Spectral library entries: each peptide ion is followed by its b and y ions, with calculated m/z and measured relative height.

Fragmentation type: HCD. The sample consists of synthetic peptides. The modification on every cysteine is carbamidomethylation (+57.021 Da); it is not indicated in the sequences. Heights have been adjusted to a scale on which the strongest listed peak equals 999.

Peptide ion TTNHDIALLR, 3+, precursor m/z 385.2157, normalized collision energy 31
    175.119 479 "y1"
    201.147 34 "y3++"
    203.103 96 "b2"
    285.119 126 "b5++"
    288.203 455 "y2"
    401.287 819 "y3"
    419.251 645 "y7++"
    454.204 30 "b4"
    472.324 999 "y4"
    476.272 233 "y8++"
    526.796 267 "y9++"
    569.231 343 "b5"
    585.408 420 "y5"
    682.315 82 "b6"
    700.435 606 "y6"
    753.353 38 "b7"
    837.494 128 "y7"

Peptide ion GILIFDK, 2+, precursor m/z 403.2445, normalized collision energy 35
    147.113 373 "y1"
    171.113 324 "b2"
    262.140 604 "y2"
    284.197 70 "b3"
    409.208 999 "y3"
    522.292 360 "y4"
    635.376 512 "y5"

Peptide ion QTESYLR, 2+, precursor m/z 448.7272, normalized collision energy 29
    175.119 449 "y1"
    230.114 54 "b2"
    269.653 10 "y4++"
    288.203 441 "y2"
    451.266 451 "y3"
    538.298 999 "y4"
    667.341 824 "y5"
    768.389 250 "y6"

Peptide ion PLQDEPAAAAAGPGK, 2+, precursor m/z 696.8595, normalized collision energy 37
    147.113 98 "y1"
    204.134 101 "y2"
    211.144 466 "b2"
    301.187 516 "y3"
    339.203 295 "b3"
    358.208 846 "y4"
    405.727 98 "y10++"
    429.246 545 "y5"
    454.230 325 "b4"
    500.283 410 "y6"
    571.320 289 "y7"
    583.272 150 "b5"
    642.357 252 "y8"
    680.325 22 "b6"
    713.394 135 "y9"
    751.362 29 "b7"
    810.447 999 "y10"
    822.399 43 "b8"
    893.436 26 "b9"
    939.489 136 "y11"
    964.473 11 "b10"
    1054.516 242 "y12"
    1182.575 90 "y13"
    1295.659 45 "y14"

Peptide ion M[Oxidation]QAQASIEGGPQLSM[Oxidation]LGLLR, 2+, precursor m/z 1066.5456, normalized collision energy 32
    175.119 257 "y1"
    276.101 975 "b2"
    288.203 193 "y2"
    347.138 999 "b3"
    401.287 88 "y3"
    458.309 319 "y4"
    475.197 566 "b4"
    546.234 489 "b5"
    571.393 194 "y5"
    633.266 136 "b6"
    718.428 128 "y6"
    746.350 75 "b7"
    805.460 352 "y7"
    875.393 86 "b8"
    918.544 165 "y8"
    932.414 31 "b9"
    1143.655 339 "y10"
    1200.677 286 "y11"
    1257.698 777 "y12"
    1386.741 607 "y13"
    1499.825 164 "y14"
    1586.857 233 "y15"
    1657.894 139 "y16"

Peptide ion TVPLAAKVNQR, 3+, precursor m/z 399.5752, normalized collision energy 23
    175.119 19 "y1"
    201.123 129 "b2"
    258.648 4 "y4++"
    358.214 9 "y6++"
    393.733 129 "y7++"
    417.220 18 "y3"
    450.275 99 "y8++"
    498.801 999 "y9++"
    516.289 24 "y4"
    644.384 14 "y5"
    715.421 16 "y6"
    786.458 36 "y7"
    899.542 5 "y8"

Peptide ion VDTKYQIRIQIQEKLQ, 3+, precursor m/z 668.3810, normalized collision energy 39
    147.076 999 "y1"
    215.103 404 "b2"
    259.153 13 "y4++"
    260.160 392 "y2"
    316.150 47 "b3"
    368.187 127 "b6++"
    388.255 150 "y3"
    444.245 23 "b4"
    502.780 33 "b8++"
    517.298 57 "y4"
    559.322 17 "b9++"
    607.309 63 "b5"
    623.351 72 "b10++"
    634.888 29 "y10++"
    645.357 40 "y5"
    679.893 30 "b11++"
    698.917 121 "y11++"
    743.922 21 "b12++"
    758.441 29 "y6"
    780.449 91 "y12++"
    808.444 23 "b13++"
    1004.552 43 "b8"
    1245.695 32 "b10"

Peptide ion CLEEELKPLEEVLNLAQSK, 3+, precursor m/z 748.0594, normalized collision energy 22
    147.113 74 "y1"
    234.145 190 "y2"
    274.122 504 "b2"
    362.203 153 "y3"
    387.229 73 "y7++"
    403.165 85 "b3"
    433.241 349 "y4"
    532.207 74 "b4"
    546.325 135 "y5"
    621.308 84 "b10++"
    660.367 556 "y6"
    661.250 88 "b5"
    670.875 184 "y12++"
    685.829 352 "b11++"
    734.922 190 "y13++"
    735.363 486 "b12++"
    773.452 503 "y7"
    774.334 219 "b6"
    791.464 198 "y14++"
    791.905 208 "b13++"
    848.927 171 "b14++"
    855.985 117 "y15++"
    872.520 92 "y8"
    905.469 200 "b15++"
    920.507 285 "y16++"
    940.987 203 "b16++"
    985.028 999 "y17++"
    1001.563 136 "y9"
    1005.017 142 "b17++"